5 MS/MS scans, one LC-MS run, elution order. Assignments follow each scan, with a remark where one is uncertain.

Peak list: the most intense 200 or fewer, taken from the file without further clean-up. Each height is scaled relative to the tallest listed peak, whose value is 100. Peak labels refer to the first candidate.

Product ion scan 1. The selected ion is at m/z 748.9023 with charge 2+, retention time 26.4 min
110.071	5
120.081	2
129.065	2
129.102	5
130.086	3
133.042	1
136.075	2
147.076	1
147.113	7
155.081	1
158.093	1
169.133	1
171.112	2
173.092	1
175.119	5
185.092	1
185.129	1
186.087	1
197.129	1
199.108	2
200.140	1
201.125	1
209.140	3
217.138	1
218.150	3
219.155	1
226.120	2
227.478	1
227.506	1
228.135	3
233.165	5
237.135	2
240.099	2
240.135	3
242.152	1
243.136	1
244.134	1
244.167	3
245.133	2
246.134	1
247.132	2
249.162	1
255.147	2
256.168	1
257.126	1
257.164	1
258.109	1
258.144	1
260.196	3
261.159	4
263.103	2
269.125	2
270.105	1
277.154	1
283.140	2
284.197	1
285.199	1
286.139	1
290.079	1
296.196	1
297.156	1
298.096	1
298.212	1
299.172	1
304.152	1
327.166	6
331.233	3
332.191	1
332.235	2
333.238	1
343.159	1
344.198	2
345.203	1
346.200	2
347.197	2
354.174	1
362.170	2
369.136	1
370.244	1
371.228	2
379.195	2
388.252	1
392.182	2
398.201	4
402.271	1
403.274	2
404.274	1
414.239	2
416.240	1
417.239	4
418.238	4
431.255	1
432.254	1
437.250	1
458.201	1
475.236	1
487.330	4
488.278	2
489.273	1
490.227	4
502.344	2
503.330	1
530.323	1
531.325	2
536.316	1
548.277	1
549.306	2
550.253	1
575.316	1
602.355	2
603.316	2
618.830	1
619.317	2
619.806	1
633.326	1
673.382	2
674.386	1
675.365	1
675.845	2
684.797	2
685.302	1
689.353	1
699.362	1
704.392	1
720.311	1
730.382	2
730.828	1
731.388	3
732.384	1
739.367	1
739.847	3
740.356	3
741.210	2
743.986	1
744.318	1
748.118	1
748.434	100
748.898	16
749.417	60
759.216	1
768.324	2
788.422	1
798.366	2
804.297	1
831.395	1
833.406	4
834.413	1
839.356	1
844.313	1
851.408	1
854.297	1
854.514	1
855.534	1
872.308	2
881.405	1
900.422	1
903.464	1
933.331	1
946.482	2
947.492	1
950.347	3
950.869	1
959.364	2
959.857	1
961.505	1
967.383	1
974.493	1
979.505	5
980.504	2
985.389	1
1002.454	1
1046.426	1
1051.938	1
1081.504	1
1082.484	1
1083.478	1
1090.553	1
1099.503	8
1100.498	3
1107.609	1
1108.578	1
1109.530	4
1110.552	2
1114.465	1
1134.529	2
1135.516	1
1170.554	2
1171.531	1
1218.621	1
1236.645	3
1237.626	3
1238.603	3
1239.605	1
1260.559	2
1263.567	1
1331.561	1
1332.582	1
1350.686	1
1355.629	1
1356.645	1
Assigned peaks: 748.898 prec++, 147.113 y1+, 129.102 y1-H2O+, 979.505 y8+, 233.165 a2+, 1109.530 b9+, 261.159 b2+, 260.196 y2+, 1236.645 y10+, 1237.626 b10+, 130.086 y1-NH3+, 120.081 imm. F, 619.317 b10++, 980.504 y8+ iso1, 675.845 b11++, 1107.609 y9+, 1350.686 b11+, 618.830 y10++, 1218.621 y10-H2O+, 961.505 y8-H2O+, 881.405 b7+, 1090.553 y9-NH3+, 675.365 y11++
Top candidate: FIEKPEDLDKLK with a sodium ion in place of a proton (+21.982 Da) (unlocalised) (confidence 90%)

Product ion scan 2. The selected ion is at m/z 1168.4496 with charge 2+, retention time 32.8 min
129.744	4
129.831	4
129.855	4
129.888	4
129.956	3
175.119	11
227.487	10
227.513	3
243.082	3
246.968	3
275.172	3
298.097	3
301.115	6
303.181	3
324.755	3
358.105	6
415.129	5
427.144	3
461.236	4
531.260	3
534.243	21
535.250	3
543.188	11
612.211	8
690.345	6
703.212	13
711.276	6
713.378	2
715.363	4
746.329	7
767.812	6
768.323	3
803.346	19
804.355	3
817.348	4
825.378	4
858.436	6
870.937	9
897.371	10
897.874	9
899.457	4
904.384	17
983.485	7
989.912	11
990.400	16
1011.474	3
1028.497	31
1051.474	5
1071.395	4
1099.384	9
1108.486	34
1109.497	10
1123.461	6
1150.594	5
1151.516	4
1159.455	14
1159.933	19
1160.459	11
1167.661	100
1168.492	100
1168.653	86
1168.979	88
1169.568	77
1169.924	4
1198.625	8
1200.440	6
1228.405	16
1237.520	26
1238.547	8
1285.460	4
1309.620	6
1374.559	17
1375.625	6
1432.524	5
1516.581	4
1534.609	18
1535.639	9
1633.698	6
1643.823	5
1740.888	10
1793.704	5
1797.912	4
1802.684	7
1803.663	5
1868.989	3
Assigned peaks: 1108.486 y10+, 1237.520 y11+, 534.243 y4+, 1159.933 prec-NH3++, 803.346 y7+, 1534.609 y13+, 904.384 y8+, 1374.559 y12+, 1228.405 b10+, 1159.455 prec-H2O++, 703.212 b6+, 989.912 y17++, 543.188 b5+, 175.119 y1+, 897.371 y15++, 1109.497 y10+ iso1, 897.874 y15++ iso1, 1099.384 b9+, 746.329 y6+, 1802.684 b16+, 1633.698 y14+, 767.812 y13++, 301.115 internal-DGQ, 358.105 b3+, 1432.524 b12+, 415.129 b4+, 1051.474 y9+, 1793.704 y15+, 1285.460 b11+, 1516.581 y13-H2O+, 817.348 y14++, 804.355 y7+ iso1, 303.181 y2+, 535.250 y4+ iso1, 298.097 internal-C[Carbamidomethyl]H, 243.082 b2+
Top candidate: C[Pyro-carbamidomethyl]VDGQC[Carbamidomethyl]VC[Carbamidomethyl]HEGFTGPDC[Carbamidomethyl]AQR (confidence 75%)

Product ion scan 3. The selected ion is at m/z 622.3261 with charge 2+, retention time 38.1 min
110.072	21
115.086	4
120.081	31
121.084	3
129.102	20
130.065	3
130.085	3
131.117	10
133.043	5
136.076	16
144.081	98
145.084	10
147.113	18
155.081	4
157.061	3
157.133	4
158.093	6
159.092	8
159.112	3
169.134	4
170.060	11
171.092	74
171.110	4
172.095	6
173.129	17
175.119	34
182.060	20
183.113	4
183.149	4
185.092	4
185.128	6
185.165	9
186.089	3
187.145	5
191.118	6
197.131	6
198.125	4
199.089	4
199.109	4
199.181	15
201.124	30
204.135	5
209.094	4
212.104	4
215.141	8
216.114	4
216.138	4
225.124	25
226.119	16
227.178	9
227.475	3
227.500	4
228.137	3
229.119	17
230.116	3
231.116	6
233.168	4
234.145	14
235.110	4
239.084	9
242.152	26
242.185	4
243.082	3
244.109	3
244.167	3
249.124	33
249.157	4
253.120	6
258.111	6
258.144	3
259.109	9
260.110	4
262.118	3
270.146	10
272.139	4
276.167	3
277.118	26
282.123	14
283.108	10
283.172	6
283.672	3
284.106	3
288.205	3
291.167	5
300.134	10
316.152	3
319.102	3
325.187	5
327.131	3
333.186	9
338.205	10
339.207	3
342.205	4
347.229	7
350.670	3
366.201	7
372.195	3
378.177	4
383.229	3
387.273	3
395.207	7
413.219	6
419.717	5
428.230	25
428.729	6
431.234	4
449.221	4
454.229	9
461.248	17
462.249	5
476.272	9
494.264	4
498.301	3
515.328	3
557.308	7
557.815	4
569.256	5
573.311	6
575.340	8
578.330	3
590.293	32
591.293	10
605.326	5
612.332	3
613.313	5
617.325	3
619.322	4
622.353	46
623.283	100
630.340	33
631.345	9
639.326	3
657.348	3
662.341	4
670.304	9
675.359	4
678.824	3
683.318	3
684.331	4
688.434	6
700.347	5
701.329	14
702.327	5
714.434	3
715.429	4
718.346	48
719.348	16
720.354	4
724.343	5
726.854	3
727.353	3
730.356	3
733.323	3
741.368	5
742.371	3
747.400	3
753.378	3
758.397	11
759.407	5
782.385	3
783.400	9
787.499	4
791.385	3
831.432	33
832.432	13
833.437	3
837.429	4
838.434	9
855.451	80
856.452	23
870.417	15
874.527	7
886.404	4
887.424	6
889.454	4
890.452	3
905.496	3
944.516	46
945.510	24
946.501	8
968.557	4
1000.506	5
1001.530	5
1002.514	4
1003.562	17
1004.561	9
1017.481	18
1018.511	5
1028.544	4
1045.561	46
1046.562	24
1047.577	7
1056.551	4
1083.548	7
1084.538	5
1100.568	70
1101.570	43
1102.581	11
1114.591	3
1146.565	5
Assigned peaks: 718.346 y6+, 944.516 y8+, 175.119 y1+, 831.432 y7+, 590.293 y5+, 461.248 y4+, 719.348 y6+ iso1, 282.123 b2-H2O+, 701.329 y6-NH3+, 832.432 y7+ iso1, 300.134 b2+, 591.293 y5+ iso1, 333.186 y3+, 783.400 b6+, 159.092 imm. W, 395.207 b3-H2O+, 158.093 y1-NH3+, 413.219 b3+, 613.313 prec-H2O++, 462.249 y4+ iso1, 702.327 y6-NH3+ iso1, 272.139 a2+, 720.354 y6+ iso2, 833.437 y7+ iso2, 350.670 y6-H2O++, 276.167 y2+
Top candidate: [Delta:H(2)C(2)]-WSLLQEQGTR (confidence 85%)

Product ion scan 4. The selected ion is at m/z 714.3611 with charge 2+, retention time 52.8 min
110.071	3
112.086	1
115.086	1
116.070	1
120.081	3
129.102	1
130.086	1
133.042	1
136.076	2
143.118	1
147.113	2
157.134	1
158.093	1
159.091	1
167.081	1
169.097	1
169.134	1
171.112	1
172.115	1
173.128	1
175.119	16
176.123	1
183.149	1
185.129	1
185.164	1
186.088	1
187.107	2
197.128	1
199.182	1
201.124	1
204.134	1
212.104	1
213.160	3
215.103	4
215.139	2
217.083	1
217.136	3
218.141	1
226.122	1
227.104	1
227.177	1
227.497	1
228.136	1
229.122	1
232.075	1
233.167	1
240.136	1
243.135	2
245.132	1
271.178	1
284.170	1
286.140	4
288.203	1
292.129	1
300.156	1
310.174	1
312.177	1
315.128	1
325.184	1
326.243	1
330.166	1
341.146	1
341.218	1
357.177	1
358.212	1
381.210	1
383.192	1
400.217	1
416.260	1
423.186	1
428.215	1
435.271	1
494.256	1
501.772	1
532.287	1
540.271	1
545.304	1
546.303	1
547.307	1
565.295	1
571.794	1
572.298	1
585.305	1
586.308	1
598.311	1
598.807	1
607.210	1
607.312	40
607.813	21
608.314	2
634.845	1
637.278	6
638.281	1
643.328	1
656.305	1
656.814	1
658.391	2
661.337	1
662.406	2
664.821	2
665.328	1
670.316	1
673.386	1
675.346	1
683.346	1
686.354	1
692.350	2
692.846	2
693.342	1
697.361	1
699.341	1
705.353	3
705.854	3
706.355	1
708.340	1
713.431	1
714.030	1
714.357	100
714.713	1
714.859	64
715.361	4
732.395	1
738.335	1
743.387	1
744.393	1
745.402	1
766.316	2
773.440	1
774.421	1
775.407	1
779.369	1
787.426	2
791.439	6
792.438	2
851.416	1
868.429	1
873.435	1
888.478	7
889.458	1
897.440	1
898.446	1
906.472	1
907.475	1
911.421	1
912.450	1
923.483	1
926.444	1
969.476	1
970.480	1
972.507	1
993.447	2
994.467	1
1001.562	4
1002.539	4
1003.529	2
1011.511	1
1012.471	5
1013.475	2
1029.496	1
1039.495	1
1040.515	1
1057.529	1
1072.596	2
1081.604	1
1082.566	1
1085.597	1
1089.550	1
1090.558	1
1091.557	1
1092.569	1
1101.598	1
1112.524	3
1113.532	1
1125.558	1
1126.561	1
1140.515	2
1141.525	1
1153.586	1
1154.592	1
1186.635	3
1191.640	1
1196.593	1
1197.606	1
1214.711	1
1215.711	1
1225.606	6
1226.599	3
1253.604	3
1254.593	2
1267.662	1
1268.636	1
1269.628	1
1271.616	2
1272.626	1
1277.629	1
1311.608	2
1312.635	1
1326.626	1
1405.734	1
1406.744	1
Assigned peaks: 714.357 prec++, 714.859 prec++ iso1, 607.312 y10++, 607.813 y10++ iso1, 175.119 y1+, 791.439 y6+, 1225.606 a11+, 637.278 b6+, 1012.471 y8-NH3+, 715.361 prec++ iso2, 215.103 b2+, 286.140 b3+, 120.081 imm. F, 1253.604 b11+, 1226.599 a11+ iso1, 705.353 prec-H2O++, 705.854 prec-H2O++ iso1, 1112.524 a10+, 215.139 internal-LT, 993.447 b9+, 1140.515 b10+, 1013.475 y8-NH3+ iso1, 243.135 internal-EI, 792.438 y6+ iso1, 664.821 y11++, 1311.608 y11-NH3+, 187.107 a2+, 608.314 y10++ iso2, 766.316 b7+, 158.093 y1-NH3+, 911.421 y7-NH3+, 1196.593 y10-NH3+, 638.281 b6+ iso1, 197.128 internal-LT-H2O, 423.186 internal-ALTD[Cation:Na], 1125.558 y9-NH3+, 357.177 internal-EIN, 157.134 internal-AL-CO, 656.305 y11-NH3++, 1141.525 b10+ iso1, 1113.532 a10+ iso1, 288.203 y2+, 706.355 prec-H2O++ iso2, 598.311 y10-H2O++, 532.287 y4-NH3+, 185.129 internal-AL, 571.794 y9++, 598.807 y10-H2O++ iso1, 774.421 y6-NH3+, 1197.606 y10-NH3+ iso1, 665.328 y11++ iso1, 1029.496 y8+, 112.086 imm. R-NH3, 271.178 y2-NH3+, 1126.561 y9-NH3+ iso1, 435.271 y3+, 228.136 internal-IN, 381.210 b4-H2O+, 176.123 y1+ iso1, 572.298 y9++ iso1, 300.156 internal-DAL
Top candidate: VDALTDEINFLR + a sodium ion in place of a proton (+21.982 Da) (site open) (confidence 90%)

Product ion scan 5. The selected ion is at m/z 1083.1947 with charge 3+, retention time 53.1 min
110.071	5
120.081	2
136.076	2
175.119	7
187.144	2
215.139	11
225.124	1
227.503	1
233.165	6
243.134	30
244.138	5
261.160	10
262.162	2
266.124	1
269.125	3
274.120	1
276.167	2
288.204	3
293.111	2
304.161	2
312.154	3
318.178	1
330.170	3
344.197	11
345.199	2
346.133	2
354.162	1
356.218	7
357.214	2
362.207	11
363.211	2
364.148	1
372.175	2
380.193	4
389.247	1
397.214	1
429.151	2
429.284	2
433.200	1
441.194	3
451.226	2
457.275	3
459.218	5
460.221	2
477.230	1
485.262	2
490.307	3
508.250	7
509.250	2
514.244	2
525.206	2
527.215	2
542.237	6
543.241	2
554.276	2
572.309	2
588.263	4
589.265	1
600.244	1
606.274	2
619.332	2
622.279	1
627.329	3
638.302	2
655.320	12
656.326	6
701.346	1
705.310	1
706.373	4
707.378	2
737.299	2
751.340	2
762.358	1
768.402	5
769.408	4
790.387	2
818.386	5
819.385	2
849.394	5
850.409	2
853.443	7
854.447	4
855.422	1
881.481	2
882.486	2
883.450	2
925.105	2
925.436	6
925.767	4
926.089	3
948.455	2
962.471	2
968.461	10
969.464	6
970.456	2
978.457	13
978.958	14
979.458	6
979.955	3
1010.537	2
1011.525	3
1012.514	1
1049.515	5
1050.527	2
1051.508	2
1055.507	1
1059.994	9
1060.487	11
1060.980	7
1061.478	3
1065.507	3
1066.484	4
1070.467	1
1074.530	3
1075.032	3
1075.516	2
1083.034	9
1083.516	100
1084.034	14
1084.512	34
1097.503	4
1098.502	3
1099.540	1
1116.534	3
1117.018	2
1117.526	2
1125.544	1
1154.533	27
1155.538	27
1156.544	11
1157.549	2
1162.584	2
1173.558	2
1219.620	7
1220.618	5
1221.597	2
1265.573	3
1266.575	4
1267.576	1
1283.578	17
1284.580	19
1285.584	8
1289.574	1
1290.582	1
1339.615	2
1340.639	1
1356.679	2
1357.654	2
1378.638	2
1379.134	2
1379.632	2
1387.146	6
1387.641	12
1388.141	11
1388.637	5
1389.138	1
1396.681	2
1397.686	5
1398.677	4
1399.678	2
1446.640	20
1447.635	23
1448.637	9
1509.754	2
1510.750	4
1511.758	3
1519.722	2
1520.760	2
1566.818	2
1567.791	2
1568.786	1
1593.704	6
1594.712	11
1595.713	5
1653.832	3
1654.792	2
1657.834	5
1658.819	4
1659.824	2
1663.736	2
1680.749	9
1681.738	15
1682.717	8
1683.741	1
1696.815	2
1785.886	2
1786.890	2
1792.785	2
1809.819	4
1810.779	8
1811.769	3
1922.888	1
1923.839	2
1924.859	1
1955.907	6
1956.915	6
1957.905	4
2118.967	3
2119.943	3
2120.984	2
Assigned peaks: 978.958 y17++ iso1, 978.457 y17++, 655.320 internal-PGNC[Carbamidomethyl]LI, 1387.641 y24++ iso1, 344.197 b3-H2O+, 362.207 b3+, 1388.141 y24++ iso2, 1060.487 y18++ iso1, 261.160 b2+, 1059.994 y18++, 175.119 y1+, 1060.980 y18++ iso2, 1219.620 y11+, 979.458 y17++ iso2, 656.326 internal-PGNC[Carbamidomethyl]LI iso1, 1956.915 y17+ iso1, 1387.146 y24++, 542.237 internal-PGNC[Carbamidomethyl]L, 1955.907 y17+, 233.165 a2+, 110.071 imm. H, 1388.637 y24++ iso3, 1220.618 y11+ iso1, 849.394 y7+, 1049.515 y9+, 1957.905 y17+ iso2, 269.125 internal-PGN, 1116.534 y19++, 979.955 y17++ iso3, 1061.478 y18++ iso3, 457.275 b4-H2O+, 2118.967 y18+, 1356.679 y12+, 948.455 y8+, 120.081 imm. F, 345.199 b3-H2O+ iso1, 1050.527 y9+ iso1, 136.076 imm. Y, 304.161 y2+, 363.211 b3+ iso1, 1519.722 y13+, 1162.584 y10+, 1378.638 y24-NH3++, 262.162 b2+ iso1, 543.241 internal-PGNC[Carbamidomethyl]L iso1, 737.299 internal-P[Oxidation]AHDYH, 1379.134 y24-NH3++ iso1, 1379.632 y24-NH3++ iso2, 433.200 y3+, 762.358 y6+, 600.244 internal-P[Oxidation]AHDY
Top candidate: IFTLPGNC[Carbamidomethyl]LIYP[Oxidation]AHDYHGLTVSTVEEER (confidence 65%)

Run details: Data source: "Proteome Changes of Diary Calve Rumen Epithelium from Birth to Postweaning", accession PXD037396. Sample from Bos taurus. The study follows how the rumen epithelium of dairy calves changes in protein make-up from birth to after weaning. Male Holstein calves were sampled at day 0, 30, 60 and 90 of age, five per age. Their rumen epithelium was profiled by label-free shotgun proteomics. Sample details: strain: Holstein; material: rumen epithelium. The sample was digested using trypsin. Instrument = Q Exactive HF; fragmentation = HCD.